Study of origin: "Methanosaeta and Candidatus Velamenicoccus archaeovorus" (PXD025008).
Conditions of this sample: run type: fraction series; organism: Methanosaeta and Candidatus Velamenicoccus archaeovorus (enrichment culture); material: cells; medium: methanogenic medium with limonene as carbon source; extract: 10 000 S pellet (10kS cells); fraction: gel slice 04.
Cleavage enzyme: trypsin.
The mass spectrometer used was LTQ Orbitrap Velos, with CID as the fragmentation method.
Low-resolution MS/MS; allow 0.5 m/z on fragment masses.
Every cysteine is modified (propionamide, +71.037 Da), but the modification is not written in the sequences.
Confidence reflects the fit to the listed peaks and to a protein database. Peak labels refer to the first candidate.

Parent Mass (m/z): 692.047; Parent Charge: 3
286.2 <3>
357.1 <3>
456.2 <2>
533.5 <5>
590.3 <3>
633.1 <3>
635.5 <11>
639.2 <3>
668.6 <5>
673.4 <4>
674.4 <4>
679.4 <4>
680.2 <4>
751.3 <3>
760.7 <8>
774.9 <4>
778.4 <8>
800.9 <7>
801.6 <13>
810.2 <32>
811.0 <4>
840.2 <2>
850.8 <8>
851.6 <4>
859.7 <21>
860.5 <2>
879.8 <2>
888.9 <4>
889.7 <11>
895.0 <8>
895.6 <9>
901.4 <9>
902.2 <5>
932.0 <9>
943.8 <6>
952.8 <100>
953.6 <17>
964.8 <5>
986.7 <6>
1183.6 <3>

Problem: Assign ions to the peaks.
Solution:
286.2 b3
357.1 b4
456.2 b5
590.3 y5
635.5 y17^3
668.6 y18^3
673.4 y6-H2O
674.4 y6-NH3
760.7 y13^2
778.4 y7
810.2 y14^2
850.8 y15-H2O^2 or y15-NH3^2
859.7 y15^2
895.0 y16^2
952.8 y17^2
964.8 b18^2
1183.6 b11

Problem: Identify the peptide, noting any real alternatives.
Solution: AVDAVVEELKELSTSIKDK
Match confidence: very high

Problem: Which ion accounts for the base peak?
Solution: The m/z 952.8 peak is y17^2, meaning the last 17 residues (DAVVEELKELSTSIKDK), charge 2+.

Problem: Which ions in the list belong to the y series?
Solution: y5, y7, y13, y14, y15, y16, y17 and y18.

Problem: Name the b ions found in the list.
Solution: b3, b4, b5, b11 and b18.

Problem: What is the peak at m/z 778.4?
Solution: Identity of m/z 778.4: y7 - the last 7 residues (STSIKDK), charge 1+.